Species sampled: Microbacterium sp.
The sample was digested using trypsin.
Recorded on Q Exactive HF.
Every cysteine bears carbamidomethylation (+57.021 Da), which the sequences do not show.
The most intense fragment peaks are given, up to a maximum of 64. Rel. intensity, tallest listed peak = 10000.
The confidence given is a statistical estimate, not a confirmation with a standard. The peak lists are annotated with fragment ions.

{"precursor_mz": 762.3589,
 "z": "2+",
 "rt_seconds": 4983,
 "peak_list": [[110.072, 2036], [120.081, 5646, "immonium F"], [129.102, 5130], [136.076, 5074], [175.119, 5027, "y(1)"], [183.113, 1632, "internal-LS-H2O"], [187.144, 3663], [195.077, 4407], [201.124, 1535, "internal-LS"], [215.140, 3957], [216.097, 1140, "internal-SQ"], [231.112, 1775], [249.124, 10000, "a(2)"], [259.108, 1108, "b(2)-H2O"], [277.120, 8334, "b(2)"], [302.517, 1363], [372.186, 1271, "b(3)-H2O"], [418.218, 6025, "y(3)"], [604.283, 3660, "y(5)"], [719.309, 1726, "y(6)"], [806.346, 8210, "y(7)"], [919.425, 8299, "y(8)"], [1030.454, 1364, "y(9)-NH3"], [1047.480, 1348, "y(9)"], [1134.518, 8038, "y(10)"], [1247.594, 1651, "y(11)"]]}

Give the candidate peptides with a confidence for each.
EFLSQLSDADWGR
Probability correct: 0.99

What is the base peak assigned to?
That's a(2) at m/z 249.124, in other words the first 2 residues (EF), charge 1+, minus CO.

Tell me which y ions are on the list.
y1, y3, y5, y6, y7, y8, y9, y10 and y11.